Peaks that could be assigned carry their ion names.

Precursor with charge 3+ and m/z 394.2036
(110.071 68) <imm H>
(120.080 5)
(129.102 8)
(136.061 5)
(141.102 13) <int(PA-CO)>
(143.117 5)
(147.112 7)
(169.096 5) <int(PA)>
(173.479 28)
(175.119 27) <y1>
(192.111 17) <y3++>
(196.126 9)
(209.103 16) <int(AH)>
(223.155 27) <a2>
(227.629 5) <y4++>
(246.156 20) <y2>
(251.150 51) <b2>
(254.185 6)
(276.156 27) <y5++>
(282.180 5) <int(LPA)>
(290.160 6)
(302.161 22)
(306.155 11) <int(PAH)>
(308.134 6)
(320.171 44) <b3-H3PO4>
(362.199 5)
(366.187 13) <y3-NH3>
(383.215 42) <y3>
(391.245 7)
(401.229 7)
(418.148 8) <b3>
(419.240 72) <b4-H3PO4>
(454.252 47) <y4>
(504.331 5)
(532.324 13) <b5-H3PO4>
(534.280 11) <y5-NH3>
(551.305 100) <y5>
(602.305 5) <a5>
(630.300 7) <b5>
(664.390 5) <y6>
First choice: HLS[Phospho]VLPAHAR
How sure: 99%
Modified residues: phosphorylation on S3
Chemical formula: C49H82N17O15P
Share of listed intensity explained: 83%
Cleavages seen: 8 of 9
Taxon: Alicyclobacillus acidoterrestris
Neutral mass: 1179.589 Da

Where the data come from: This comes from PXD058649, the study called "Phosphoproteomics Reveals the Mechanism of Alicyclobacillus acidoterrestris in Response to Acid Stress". The analysed material came from Alicyclobacillus acidoterrestris. The sample: material: cells; medium: AAM medium. Digestion enzyme: trypsin. Acquired on Q Exactive HF with HCD.